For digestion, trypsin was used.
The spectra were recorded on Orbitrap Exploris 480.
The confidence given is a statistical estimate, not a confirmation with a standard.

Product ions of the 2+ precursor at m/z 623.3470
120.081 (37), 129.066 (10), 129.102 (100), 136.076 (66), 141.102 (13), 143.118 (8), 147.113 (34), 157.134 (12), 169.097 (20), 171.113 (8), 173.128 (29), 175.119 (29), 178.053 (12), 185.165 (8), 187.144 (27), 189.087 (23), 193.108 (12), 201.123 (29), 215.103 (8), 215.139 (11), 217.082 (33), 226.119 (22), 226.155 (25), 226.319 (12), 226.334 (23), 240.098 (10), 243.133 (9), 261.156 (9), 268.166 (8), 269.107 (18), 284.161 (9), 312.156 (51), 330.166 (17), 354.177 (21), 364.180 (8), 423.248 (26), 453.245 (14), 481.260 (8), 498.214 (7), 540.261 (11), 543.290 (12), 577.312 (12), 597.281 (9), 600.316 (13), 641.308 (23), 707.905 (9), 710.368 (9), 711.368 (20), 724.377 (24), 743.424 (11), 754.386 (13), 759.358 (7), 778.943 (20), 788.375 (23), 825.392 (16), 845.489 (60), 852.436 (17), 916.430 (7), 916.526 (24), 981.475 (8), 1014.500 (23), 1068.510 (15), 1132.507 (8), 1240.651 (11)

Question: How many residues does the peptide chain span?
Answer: Number of residues: 11.

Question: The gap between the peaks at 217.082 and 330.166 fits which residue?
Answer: They sit 113.084 apart, and that matches leucine or isoleucine (L/I) (residue mass 113.084).

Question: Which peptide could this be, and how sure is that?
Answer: DTIAPQQVFVK
Conf.: 0.99
Could also be: none close

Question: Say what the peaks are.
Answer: imm. F 120.081, y1-H2O 129.102, y1 147.113, a2 189.087, b2 217.082, b3-H2O 312.156, b3 330.166, PQQ internal 354.177, y7^2 423.248, PQQV internal 453.245, PQQVF internal 600.316, y7 845.489, y8 916.526

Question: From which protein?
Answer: Protein associated with LIN7 2, MAGUK p55 family member (Pals2, B5DFE0), residues 237 to 247.

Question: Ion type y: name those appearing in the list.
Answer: y1, y7 and y8.

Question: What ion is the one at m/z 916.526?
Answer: The peak at m/z 916.526 is assigned to y8, which represents the last 8 residues (APQQVFVK), charge 1+.